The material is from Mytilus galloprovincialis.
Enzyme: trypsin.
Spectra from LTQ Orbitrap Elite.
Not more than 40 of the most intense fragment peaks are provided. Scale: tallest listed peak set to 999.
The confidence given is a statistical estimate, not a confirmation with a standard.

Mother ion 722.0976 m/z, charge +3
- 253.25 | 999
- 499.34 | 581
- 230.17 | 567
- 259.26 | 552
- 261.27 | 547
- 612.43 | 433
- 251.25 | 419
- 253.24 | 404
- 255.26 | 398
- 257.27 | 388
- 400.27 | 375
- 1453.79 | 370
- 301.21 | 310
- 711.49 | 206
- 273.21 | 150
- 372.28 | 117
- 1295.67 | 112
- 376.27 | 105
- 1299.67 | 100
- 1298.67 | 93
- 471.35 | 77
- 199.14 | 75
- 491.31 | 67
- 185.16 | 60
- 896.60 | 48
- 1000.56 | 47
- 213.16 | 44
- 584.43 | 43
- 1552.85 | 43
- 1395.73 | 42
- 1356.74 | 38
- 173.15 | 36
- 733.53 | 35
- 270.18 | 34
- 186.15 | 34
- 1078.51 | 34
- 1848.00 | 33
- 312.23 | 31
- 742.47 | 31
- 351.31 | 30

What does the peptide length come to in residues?
Number of residues: 13.

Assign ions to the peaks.
376.27 y1
733.53 y2
896.60 y3
1356.74 y7
1453.79 y8
1552.85 y9
301.21 b1
400.27 b2
499.34 b3
612.43 b4
711.49 b5
273.21 a1
372.28 a2
471.35 a3
584.43 a4
312.23 internal VVI
230.17 whole tag

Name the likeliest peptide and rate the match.
[TMT6plex]-AVVIVPSDEEYK[TMT6plex]K[TMT6plex]
Confidence: near certain, 99%

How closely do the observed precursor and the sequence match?
Since the calculated m/z is 722.0993, the error works out to -2.3 ppm.

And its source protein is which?
Heterogeneous nuclear ribonucleoprotein U-like protein 1 (MGAL_10B089237, A0A8B6GMB0), residues 529 to 541.